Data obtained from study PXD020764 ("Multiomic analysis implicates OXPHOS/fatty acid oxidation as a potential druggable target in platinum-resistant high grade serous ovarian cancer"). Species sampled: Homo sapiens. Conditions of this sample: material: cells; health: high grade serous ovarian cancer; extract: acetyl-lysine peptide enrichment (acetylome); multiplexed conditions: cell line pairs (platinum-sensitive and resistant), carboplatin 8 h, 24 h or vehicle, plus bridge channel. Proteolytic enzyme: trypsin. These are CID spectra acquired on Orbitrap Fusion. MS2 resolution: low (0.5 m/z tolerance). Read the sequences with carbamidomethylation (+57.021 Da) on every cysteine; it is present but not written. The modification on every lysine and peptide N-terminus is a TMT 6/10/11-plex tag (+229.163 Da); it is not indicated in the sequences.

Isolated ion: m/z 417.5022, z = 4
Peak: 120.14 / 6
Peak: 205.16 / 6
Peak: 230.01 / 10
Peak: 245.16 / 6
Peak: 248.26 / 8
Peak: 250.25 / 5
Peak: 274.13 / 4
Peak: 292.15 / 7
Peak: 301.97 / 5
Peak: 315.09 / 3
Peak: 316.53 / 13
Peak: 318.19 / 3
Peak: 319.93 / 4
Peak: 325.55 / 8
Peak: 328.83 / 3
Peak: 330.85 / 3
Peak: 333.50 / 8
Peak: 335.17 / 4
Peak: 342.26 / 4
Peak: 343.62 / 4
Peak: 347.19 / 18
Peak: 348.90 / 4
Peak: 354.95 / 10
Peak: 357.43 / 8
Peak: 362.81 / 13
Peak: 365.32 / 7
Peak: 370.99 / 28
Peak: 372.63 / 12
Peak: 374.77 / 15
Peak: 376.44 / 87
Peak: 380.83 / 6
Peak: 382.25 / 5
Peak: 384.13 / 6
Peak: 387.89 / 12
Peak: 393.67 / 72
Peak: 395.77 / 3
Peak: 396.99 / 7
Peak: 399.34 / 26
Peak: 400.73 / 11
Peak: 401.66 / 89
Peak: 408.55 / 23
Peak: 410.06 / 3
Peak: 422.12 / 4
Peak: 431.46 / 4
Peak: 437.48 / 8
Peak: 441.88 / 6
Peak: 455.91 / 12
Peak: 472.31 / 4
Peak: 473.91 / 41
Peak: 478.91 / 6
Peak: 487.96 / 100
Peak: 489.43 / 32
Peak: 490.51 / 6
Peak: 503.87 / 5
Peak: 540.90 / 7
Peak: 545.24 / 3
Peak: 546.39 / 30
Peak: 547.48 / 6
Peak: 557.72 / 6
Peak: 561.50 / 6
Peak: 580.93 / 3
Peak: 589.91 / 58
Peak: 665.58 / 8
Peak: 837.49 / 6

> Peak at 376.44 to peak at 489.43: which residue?
The spacing of 112.99 matches leucine or isoleucine (L/I), whose residue mass is 113.08.

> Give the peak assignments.
y1 +K 376.44, y2 +L 489.43, y3 +G 546.39, y4++ +F 347.19, y7++ +HLH 540.90, b4++ 362.81, b5 +L 837.49, b6++ +H 487.96, b7++ +F 561.50, b7+++ 374.77, y8+++ or b8+++ 393.67, Imm-F 120.14, y3 iso1 547.48

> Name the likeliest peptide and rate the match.
- M[Oxidation]LPHLHFGLK 99%

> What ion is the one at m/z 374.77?
Identity of m/z 374.77: b7+++ - the first 7 residues (MLPHLHF), charge 3+.

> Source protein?
Lysine--tRNA ligase (KARS1, Q15046), residues 212 to 221.

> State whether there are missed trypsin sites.
Count: 0.